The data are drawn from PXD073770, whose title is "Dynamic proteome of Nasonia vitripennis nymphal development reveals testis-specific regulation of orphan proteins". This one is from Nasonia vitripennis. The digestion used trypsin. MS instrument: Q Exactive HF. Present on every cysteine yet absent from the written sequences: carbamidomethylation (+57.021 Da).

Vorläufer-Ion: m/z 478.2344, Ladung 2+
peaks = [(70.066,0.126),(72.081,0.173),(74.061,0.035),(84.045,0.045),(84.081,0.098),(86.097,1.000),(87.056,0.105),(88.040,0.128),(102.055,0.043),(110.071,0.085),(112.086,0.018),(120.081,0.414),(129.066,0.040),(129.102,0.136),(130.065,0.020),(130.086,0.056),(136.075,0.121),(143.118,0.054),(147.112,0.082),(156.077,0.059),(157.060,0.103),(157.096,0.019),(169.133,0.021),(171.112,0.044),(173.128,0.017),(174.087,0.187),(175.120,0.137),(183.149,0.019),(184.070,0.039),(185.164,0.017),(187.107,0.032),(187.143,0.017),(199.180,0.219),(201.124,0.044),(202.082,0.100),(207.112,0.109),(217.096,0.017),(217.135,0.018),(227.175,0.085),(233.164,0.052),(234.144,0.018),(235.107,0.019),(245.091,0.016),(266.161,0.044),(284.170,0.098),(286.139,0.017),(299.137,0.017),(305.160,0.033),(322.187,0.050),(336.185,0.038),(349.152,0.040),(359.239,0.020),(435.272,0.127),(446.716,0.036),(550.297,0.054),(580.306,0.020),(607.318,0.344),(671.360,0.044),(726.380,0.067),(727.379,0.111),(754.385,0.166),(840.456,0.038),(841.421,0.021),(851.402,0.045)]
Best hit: NSFGDLFR 99%
Calculated mass: 954.4559 Da
Measured neutral mass: 954.454 Da
Order not shown by the fragments: none
Identified fragments: immonium L/I 86.097, a1 87.056, immonium D 88.040, immonium R-NH3 112.086, immonium F 120.081, a2 174.087, y1 175.120, b2-H2O 184.070, b2 202.082, int SF-CO 207.112, int SF-H2O 217.096, int SF 235.107, int GDL 286.139, y2-NH3 305.160, y2 322.187, b3 349.152, y3 435.272, y4 550.297, y5 607.318, y6 754.385, y7 841.421